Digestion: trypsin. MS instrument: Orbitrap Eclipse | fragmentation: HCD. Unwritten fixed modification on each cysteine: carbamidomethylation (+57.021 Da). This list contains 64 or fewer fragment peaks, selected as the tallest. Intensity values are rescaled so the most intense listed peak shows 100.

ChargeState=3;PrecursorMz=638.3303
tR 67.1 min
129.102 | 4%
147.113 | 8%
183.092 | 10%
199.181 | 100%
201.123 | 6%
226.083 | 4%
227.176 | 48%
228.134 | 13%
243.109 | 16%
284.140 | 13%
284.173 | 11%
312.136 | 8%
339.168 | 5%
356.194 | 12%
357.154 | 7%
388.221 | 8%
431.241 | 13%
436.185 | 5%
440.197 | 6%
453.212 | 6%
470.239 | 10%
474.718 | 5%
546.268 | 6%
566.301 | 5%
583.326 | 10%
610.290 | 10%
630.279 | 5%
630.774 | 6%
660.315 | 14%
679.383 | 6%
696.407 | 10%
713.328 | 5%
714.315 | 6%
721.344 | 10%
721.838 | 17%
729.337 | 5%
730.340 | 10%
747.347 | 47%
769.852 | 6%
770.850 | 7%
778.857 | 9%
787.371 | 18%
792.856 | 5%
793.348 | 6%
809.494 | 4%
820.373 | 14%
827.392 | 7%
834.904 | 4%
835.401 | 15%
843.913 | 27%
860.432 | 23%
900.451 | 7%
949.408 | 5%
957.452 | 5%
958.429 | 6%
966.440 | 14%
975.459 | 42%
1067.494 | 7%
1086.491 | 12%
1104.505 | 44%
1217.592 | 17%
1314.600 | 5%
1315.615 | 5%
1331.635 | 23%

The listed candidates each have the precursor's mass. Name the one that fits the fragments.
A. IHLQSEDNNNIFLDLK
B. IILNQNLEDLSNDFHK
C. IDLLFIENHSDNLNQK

B. Matched b and y fragment ions: 4 for A, 18 for B and 2 for C.

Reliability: 99%
Peak annotations: 147.113 (y1 +K), 284.173 (y2 +H), 431.241 (y3 +F), 546.268 (y4 +D), 660.315 (y5 +N), 747.347 (y6 +S), 860.432 (y7 +L), 975.459 (y8 +D), 1104.505 (y9 +E), 1217.592 (y10 +L), 1331.635 (y11 +N), 730.340 (y12^2 +Q), 787.371 (y13^2 +N), 843.913 (y14^2 +L), 900.451 (y15^2 +I), 227.176 (b2 +II), 696.407 (b6), 809.494 (b7 +L), 129.102 (y1-H2O), 729.337 (y6-H2O), 957.452 (y8-H2O), 958.429 (y8-NH3), 1086.491 (y9-H2O), 1314.600 (y11-NH3), 721.344 (y12-H2O^2), 721.838 (y12-NH3^2), 778.857 (y13-NH3^2), 834.904 (y14-H2O^2), 835.401 (y14-NH3^2), 679.383 (b6-NH3), 199.181 (a2), 201.123 (int(LS)), 228.134 (int(LN)), 243.109 (int(NQ)), 356.194 (int(LNQ)), 357.154 (int(NQN)), 470.239 (int(LNQN))